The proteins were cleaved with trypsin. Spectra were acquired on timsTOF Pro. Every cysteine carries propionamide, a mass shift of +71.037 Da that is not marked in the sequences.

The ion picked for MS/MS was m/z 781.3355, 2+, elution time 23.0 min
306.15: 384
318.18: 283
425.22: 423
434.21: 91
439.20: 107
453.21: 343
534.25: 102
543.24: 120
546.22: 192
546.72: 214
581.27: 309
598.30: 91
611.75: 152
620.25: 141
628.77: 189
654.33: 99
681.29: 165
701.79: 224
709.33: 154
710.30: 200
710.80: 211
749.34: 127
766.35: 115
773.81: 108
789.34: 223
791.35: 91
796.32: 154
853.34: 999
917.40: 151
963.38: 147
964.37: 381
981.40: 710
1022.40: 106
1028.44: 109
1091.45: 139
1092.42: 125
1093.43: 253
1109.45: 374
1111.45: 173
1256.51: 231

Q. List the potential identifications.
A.
* AAYFQQGDM[+15.9949]ESNGK (firm)

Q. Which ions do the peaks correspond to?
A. 306.15 (b3), 318.18 (y3), 425.22 (a4), 439.20 (YFQ internal), 453.21 (b4), 534.25 (y5), 546.22 (y10-H2O^2), 546.72 (y10-NH3^2), 581.27 (b5), 620.25 (y11-NH3^2), 628.77 (y11^2), 681.29 (y6), 701.79 (y12-NH3^2), 709.33 (b6), 710.30 (y12^2), 710.80 (y12^2 13C), 749.34 (precursor-CH4SO^2), 766.35 (b7), 789.34 (y8-CH4SO), 796.32 (y7), 853.34 (y8), 917.40 (y9-CH4SO), 963.38 (y9-H2O), 964.37 (y9-NH3), 981.40 (y9), 1091.45 (y10-H2O), 1092.42 (y10-NH3), 1109.45 (y10), 1256.51 (y11)

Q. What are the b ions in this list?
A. b3, b4, b5, b6 and b7.

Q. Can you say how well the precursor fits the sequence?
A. The calculated m/z is 781.3330, so the error is +3.2 ppm.

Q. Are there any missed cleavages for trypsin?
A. Count: 0.